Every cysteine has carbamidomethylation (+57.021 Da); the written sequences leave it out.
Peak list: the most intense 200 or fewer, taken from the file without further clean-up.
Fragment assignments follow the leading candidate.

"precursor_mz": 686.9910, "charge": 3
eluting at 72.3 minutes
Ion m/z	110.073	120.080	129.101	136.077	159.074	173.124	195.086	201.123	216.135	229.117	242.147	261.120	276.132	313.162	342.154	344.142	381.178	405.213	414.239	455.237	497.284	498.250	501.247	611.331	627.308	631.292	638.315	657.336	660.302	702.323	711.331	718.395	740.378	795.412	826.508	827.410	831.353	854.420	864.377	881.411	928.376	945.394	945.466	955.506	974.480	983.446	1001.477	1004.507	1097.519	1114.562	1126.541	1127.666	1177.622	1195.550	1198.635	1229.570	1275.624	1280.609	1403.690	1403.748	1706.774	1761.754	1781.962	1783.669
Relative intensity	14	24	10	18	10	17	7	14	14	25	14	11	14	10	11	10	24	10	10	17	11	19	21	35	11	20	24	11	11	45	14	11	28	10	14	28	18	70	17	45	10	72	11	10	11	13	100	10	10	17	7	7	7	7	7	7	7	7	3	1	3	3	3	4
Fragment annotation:
  110.073 Imm-H
  120.080 Imm-F
  129.101 a2
  136.077 Imm-Y
  195.086 internal HG
  216.135 y2-H2O
  381.178 y3
  498.250 b5
  501.247 b9^2
  611.331 b6
  638.315 y6-CH4SO
  660.302 y11^2
  702.323 y6
  740.378 b7
  831.353 y7
  854.420 b8
  928.376 y8-NH3
  945.394 y8
  1001.477 b9
  1114.562 b10
ID: GVFHGIENFINEASYM(+15.99)SK (confidence 99%)
Modifications: oxidation on M16 | Molecular formula: C92H135N23O29S | Bond coverage: 9 of 17 | Measured neutral mass: 2057.951 Da | Stretches of unproven order: G1-G5, A13-Y15, M16-K18

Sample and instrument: The sample under study is from Cyprinus carpio. Sample conditions: material: skin mucus; treatment: non-exposed control; group: non-exposed control. The protease used was trypsin. MS used: TripleTOF 5600.